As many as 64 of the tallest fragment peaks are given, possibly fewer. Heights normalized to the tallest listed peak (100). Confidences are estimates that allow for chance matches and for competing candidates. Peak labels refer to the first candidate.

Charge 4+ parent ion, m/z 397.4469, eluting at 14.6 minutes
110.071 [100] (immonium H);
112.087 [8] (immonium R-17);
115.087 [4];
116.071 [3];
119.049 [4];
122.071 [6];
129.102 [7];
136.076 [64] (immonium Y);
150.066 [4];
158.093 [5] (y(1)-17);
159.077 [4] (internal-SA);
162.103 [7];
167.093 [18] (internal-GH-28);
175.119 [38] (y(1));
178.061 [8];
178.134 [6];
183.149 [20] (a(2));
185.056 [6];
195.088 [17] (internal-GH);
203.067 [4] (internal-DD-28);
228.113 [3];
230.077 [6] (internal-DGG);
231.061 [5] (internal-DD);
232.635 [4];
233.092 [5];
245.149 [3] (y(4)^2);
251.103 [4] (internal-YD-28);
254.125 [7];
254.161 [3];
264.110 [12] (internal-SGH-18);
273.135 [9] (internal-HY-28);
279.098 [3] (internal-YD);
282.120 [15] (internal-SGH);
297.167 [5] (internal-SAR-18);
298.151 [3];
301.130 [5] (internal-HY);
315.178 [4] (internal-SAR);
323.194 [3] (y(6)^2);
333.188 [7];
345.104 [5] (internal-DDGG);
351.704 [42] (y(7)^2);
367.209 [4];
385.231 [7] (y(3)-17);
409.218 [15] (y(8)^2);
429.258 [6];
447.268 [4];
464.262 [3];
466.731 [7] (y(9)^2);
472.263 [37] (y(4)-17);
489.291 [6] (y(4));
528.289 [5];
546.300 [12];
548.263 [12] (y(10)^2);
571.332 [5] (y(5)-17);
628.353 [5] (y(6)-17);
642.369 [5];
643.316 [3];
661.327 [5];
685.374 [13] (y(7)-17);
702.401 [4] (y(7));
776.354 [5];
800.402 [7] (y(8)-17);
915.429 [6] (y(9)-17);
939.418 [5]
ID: PLSGHYDDGGVSARR
Confidence: 0.99
Modifications: none; Calculated monoisotopic mass: 1585.7597 Da; Bonds covered: 7 of 14; Cleavage: one end was not made by the enzyme

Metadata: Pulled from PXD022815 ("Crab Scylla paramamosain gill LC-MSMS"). The sample was prepared from Scylla paramamosain. Proteolysis: trypsin. Tandem mass spectra were obtained on Orbitrap Fusion Lumos by means of HCD fragmentation.